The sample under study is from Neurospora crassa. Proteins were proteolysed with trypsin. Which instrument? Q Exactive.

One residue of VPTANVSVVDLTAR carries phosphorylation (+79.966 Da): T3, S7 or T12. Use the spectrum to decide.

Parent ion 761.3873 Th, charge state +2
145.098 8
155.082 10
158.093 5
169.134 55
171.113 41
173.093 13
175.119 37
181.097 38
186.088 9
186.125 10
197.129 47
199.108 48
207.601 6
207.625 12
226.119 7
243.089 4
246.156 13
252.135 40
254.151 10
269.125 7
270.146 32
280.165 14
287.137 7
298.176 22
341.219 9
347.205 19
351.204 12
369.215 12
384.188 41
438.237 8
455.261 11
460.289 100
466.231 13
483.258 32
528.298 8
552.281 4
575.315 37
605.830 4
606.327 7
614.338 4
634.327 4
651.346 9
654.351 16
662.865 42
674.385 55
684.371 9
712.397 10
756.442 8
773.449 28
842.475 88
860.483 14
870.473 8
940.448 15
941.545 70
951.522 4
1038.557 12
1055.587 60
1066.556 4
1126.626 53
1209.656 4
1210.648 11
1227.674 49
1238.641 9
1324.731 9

The site is S7, and the peptide is written VPTANVS[Phospho]VVDLTAR. S7 accounts for b3+ at 298.176, b5+ at 483.258 and y8+ at 940.448, which T3 cannot do. S7, not T12, is consistent with y4+ at 460.289, y5+ at 575.315 and y6+ at 674.385.

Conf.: confident
Peak labels: int(TA-CO) 145.098, int(TA-H2O) 155.082, y1-NH3+ 158.093, a2+ 169.134, int(PT-CO) 171.113, int(TA) 173.093, y1+ 175.119, int(PT-H2O) 181.097, int(AN) 186.088, b2+ 197.129, int(PT) 199.108, y2+ 246.156, int(PTA-H2O) 252.135, int(TAN-H2O) 269.125, int(PTA) 270.146, b3-H2O+ 280.165, int(TAN) 287.137, b3+ 298.176, a4+ 341.219, y3+ 347.205, b4-H2O+ 351.204, b4+ 369.215, int(PTAN) 384.188, a5+ 455.261, y4+ 460.289, b5-NH3+ 466.231, b5+ 483.258, y10-H3PO4++ 528.298, y5+ 575.315, y12-H3PO4++ 614.338, b7-H3PO4+ 651.346, y13-H3PO4++ 662.865, y6+ 674.385, parent-H3PO4++ 712.397, y7+ 773.449, y8-H3PO4+ 842.475, y8+ 940.448, y9-H3PO4+ 941.545, y10-H3PO4+ 1055.587, y11-H3PO4+ 1126.626, y12-H3PO4+ 1227.674, y13-H3PO4+ 1324.731